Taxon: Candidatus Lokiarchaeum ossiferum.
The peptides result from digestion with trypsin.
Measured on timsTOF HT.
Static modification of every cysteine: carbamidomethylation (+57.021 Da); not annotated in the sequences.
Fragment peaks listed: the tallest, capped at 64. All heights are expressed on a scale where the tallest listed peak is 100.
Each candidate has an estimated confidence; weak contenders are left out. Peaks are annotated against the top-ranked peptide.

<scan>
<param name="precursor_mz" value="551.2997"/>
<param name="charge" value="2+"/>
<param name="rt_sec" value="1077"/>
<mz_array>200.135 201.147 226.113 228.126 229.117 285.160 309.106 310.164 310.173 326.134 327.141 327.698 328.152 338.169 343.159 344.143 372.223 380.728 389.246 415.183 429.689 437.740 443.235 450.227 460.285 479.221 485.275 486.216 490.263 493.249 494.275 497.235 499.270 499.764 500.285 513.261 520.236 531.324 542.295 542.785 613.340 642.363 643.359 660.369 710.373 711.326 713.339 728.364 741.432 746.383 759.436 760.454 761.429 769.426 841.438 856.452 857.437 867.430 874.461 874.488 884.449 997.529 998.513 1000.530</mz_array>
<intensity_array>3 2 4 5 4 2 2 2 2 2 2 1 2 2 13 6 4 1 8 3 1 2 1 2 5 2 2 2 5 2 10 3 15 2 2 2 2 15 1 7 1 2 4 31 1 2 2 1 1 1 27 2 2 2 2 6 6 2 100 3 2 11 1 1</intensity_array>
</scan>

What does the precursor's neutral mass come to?
1100.585 Da, found by subtracting 1.00728 from the m/z and multiplying the difference by 2.

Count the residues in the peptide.
Its length is 10 residues.

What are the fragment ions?
229.12 = int(ID) | 326.13 = b3-NH3 | 343.16 = b3 | 344.14 = int(DVE) | 372.22 = y3-NH3 | 389.25 = y3 | 415.18 = int(DVEA) | 437.74 = y8²⁺ | 460.29 = y4 | 485.28 = y9-H2O²⁺ | 494.28 = y9²⁺ | 531.32 = y5 | 542.30 = precursor-H2O²⁺ | 542.79 = precursor-NH3²⁺ | 642.36 = y6-H2O | 660.37 = y6 | 713.34 = b7 | 741.43 = y7-H2O | 759.44 = y7 | 856.45 = y8-H2O | 857.44 = y8-NH3 | 874.46 = y8

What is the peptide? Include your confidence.
NIDVEAANKK, 99%